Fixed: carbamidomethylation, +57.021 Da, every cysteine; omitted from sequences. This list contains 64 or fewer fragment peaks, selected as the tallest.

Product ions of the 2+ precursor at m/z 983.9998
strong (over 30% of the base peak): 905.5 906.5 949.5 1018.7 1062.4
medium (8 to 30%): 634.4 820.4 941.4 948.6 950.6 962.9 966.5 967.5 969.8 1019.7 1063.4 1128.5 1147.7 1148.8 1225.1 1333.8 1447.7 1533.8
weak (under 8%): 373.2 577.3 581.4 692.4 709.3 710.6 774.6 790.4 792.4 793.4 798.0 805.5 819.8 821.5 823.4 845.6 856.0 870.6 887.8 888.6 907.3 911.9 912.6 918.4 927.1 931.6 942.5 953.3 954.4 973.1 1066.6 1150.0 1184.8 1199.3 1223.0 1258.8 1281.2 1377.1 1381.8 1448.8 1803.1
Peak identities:
y5: 581.4
y8 +PVQ: 905.5
y9 +L: 1018.7
y10 +E: 1147.7
y11 +W: 1333.8
y13 +GG: 1447.7
y14²⁺ +F: 798.0
b3 +[Carbamyl]-TID: 373.2
b5 +FG: 577.3
b6 +G: 634.4
b7 +W: 820.4
b8 +E: 949.5
b9 +L: 1062.4
b11 +PV: 1258.8
b13 +QF: 1533.8
y6-NH3: 692.4
y7-H2O: 790.4
y8-NH3: 888.6
a7: 792.4
b7 M+1: 821.5
y8 M+1: 906.5
b8 M+1: 950.6
y9 M+1: 1019.7
b9 M+1: 1063.4
y10 M+1: 1148.8
y13 M+1: 1448.8
Assignment: [Carbamyl]-TIDFGGWELPVQFSSIK, 90%
Formula: C92H135N21O27
Calculated monoisotopic mass: 1965.9836 Da
Error: +0.7 ppm
Cleavages seen: 10 of 16
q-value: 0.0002
Protein's organism: Bacillus subtilis
Neutral mass: 1965.985 Da

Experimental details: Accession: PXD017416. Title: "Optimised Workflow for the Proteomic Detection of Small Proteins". The biological source of the sample is Bacillus subtilis subsp. subtilis str. 168. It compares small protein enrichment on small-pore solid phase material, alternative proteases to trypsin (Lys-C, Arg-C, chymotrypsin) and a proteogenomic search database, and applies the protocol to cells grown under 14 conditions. Experimental condition: strain: 168 trp+; material: cells; extract: Lys-C digest; method: LTQ Orbitrap Elite, CID. Digest: trypsin. Peptide fragmentation: CID. Fragment masses are of low resolution, good to about 0.5 m/z.